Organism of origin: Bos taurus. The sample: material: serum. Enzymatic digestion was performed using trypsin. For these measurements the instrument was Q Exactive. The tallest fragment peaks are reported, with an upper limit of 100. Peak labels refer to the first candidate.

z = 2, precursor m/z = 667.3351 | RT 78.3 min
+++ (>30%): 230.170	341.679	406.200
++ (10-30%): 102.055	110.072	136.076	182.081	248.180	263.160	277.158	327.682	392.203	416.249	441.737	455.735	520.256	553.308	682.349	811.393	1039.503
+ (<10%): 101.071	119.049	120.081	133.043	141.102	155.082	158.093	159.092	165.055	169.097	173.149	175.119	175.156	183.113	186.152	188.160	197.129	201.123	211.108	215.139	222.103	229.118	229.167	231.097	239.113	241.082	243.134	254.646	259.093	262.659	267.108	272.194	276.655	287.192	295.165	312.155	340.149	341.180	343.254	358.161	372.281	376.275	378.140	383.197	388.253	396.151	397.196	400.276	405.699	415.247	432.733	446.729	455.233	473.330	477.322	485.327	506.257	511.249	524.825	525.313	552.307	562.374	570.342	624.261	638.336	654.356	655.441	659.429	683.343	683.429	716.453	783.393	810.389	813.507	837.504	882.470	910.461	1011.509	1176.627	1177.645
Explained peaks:
| m/z | ion |
|---|---|
| 102.06 | Imm-E |
| 110.07 | Imm-H |
| 136.08 | Imm-Y |
| 159.09 | Imm-W |
| 182.08 | y1 |
| 201.12 | EV-28 internal |
| 211.11 | EV-18 internal |
| 215.14 | EI-28 internal |
| 229.12 | EV internal |
| 230.17 | intact tag |
| 231.10 | EE-28 internal |
| 239.11 | HE-28 internal |
| 241.08 | EE-18 internal |
| 243.13 | EI internal |
| 259.09 | EE internal |
| 267.11 | HE internal |
| 295.17 | y2 |
| 340.15 | EEV-18 internal |
| 358.16 | EEV internal |
| 378.14 | HEE-18 internal |
| 388.25 | a1 |
| 396.15 | HEE internal |
| 397.20 | b4-18^2 |
| 406.20 | b4^2 |
| 416.25 | b1 |
| 446.73 | b5-18^2 |
| 455.74 | b5^2 |
| 511.25 | b6-18^2 |
| 520.26 | b6^2 |
| 525.31 | a2 |
| 553.31 | b2 |
| 654.36 | a3 |
| 682.35 | b3 |
| 783.39 | a4 |
| 811.39 | b4 |
| 882.47 | a5 |
| 910.46 | b5 |
| 1011.51 | a6 |
| 1039.50 | b6 |
Best hit: [+229.1629]-WHEEVEIY
Confidence: 99%
Mass error: +0.3 ppm; Backbone bonds with an ion: 7 of 7; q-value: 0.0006; Protein: Apolipoprotein A-I (APOA1, P15497); Location: 131-138; Species: Bos taurus; Termini: one end was not made by the enzyme; Stretches of unproven order: none